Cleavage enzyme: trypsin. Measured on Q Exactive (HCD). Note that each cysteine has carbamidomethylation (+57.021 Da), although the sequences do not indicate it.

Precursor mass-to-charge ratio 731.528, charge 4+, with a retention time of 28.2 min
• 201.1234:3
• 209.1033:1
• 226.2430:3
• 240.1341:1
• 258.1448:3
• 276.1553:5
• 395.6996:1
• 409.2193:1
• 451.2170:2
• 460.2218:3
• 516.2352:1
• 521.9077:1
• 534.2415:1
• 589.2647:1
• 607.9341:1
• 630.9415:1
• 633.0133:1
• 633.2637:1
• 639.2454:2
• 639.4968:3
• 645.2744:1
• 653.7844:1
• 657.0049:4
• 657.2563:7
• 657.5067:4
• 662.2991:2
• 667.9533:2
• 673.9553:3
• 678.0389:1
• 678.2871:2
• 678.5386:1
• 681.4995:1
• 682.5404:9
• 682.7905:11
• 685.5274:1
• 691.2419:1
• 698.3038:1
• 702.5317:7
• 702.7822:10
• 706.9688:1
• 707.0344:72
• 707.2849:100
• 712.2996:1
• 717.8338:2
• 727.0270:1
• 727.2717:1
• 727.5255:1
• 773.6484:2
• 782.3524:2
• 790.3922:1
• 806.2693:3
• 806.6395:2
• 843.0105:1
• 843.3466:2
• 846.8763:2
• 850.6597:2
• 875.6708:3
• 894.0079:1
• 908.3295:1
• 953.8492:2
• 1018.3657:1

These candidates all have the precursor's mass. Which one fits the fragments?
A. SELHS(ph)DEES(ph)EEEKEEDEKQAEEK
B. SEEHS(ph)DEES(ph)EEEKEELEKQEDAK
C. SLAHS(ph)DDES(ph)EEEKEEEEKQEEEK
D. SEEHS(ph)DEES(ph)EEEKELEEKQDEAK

The answer is C. Tally of matched b and y ions: 1 for A, 0 for B, 18 for C and 0 for D.

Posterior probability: 95%
Fragment ions: precursor-H3PO4⁴⁺ iso1 = 707.28 | precursor-H3PO4⁴⁺ = 707.03 | y2 = 276.16 | b7 = 806.27 | b2 = 201.12 | y7²⁺ = 460.22 | y2-H2O = 258.14 | y5 = 662.30 | y7-H2O²⁺ = 451.22 | y12²⁺ = 782.35 | y11²⁺ = 717.83 | y13²⁺ = 846.88 | b16-H3PO4²⁺ = 953.85 | y5-NH3 = 645.27 | y21³⁺ = 908.33 | y6²⁺ = 395.70 | y4-H2O = 516.24 | precursor-NH3⁴⁺ = 727.27 | b4 = 409.22 | b6 = 691.24 | y4 = 534.24 | precursor-NH3⁴⁺ iso1 = 727.53 | y21⁴⁺ = 681.50 | y9²⁺ = 589.26 | y6 = 790.39 | y10²⁺ = 653.78 | y12³⁺ = 521.91 | b17-H3PO4²⁺ = 1018.37 | y14³⁺ = 607.93 | precursor-H2O⁴⁺ = 727.03